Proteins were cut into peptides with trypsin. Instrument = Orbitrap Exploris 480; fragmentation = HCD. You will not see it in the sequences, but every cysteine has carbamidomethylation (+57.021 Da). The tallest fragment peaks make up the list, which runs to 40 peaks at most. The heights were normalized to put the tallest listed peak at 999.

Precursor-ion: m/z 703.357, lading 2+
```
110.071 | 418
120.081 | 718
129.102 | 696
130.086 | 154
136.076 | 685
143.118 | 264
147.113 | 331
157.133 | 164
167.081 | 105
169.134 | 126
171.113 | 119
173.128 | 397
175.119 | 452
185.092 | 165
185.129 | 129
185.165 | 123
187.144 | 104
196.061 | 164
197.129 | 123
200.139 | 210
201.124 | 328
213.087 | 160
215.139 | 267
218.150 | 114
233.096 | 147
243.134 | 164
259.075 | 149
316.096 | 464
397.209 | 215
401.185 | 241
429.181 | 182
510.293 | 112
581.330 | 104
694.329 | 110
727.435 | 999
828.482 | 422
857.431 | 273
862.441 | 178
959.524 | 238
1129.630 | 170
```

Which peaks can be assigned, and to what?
{"y1-H2O": 129.102, "y1-NH3": 130.086, "y1": 147.113, "y2-H2O": 200.139, "y2-NH3": 201.124, "b2-CH4SO": 213.087, "y2": 218.150, "b2-H2O": 259.075, "b3-H2O": 316.096, "PGLE internal": 397.209, "b4-H2O": 429.181, "PGLEL internal": 510.293, "PGLELA internal": 581.330, "y7": 727.435, "y8": 828.482, "y9": 959.524, "y11": 1129.630}

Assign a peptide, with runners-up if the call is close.
1. EM(ox)GLMTPGLELAK | confident, 99%